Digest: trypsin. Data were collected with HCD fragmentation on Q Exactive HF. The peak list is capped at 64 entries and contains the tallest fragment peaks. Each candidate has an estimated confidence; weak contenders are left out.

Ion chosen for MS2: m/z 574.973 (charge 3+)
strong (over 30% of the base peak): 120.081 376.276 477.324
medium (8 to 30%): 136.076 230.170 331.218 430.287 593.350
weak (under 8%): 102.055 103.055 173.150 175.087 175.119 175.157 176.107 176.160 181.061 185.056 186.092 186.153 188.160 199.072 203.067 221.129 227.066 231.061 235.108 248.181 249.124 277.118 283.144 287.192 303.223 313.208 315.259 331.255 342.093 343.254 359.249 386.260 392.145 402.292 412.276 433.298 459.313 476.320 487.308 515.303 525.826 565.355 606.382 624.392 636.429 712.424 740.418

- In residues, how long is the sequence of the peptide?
  It contains 10 residues.

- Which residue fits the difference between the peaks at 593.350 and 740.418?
  The observed gap, 147.068, agrees with the residue mass of phenylalanine (F), 147.068.

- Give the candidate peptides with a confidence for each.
  1. [TMT6plex]-TVYFEDDFTK[TMT6plex] 99%

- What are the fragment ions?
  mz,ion
102.055,imm. E
120.081,imm. F
136.076,imm. Y
203.067,int(DD-CO)
221.129,int(FT-CO)
230.170,cleaved tag
231.061,int(DD)
249.124,int(FT)
277.118,int(FE)
303.223,a1+
331.218,b1+
359.249,y1-NH3+
376.276,y1+
392.145,int(FED)
402.292,a2+
412.276,b2-H2O+
430.287,b2+
459.313,y2-H2O+
477.324,y2+
565.355,a3+
593.350,b3+
606.382,y3-H2O+
624.392,y3+
712.424,a4+
740.418,b4+

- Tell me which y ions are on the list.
  y1, y2 and y3.